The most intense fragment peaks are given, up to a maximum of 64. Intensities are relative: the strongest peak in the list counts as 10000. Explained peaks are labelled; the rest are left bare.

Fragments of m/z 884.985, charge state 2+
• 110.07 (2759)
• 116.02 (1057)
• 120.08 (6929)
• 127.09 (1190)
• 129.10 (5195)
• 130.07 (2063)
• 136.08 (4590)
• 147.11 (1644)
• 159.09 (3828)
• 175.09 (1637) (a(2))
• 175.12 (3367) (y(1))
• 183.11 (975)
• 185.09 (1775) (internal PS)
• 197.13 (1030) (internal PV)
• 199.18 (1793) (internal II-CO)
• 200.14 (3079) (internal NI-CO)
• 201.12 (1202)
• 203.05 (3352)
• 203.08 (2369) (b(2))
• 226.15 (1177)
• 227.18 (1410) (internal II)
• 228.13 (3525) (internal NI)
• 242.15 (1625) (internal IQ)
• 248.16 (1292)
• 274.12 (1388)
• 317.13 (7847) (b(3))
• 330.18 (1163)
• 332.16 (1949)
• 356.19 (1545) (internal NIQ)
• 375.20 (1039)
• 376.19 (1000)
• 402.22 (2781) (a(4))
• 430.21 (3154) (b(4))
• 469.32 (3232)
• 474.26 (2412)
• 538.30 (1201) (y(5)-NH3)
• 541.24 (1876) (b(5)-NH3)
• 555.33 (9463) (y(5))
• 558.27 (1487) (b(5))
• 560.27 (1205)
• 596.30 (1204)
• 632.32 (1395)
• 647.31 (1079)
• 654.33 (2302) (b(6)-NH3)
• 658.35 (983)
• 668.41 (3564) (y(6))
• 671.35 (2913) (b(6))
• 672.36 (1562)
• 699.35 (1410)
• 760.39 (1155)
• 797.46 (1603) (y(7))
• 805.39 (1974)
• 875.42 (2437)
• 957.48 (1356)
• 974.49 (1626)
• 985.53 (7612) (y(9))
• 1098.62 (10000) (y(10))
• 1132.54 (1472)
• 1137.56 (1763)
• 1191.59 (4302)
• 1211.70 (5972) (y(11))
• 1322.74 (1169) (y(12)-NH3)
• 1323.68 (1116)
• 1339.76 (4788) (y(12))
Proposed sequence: AMNIQIITSEIPSPVR
How sure: firm
Lower-ranked matches: n/a
Mods: none
Molecular formula: C77H133N21O24S
Calculated monoisotopic mass: 1767.9553 Da
Share of listed intensity explained: 55%
Bonds covered: 10 of 15
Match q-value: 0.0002
Order taken from the database: A1-M2, T8-S9, P12-V15

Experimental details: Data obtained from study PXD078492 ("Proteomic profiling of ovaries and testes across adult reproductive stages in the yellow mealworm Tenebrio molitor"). Taxon: Tenebrio molitor. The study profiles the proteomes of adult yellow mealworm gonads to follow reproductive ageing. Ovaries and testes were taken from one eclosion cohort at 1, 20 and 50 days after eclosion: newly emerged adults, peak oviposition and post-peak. Gonad proteins digested to peptides; EASY-nLC 1200 with C18 trap and 15 cm analytical column, 120-min gradient, Q Exactive HF, data-dependent acquisition. Conditions of this sample: material: ovary; time: 1 days post-eclosion. Digestion was done with trypsin. Precursors were fragmented using HCD; instrument: Q Exactive HF.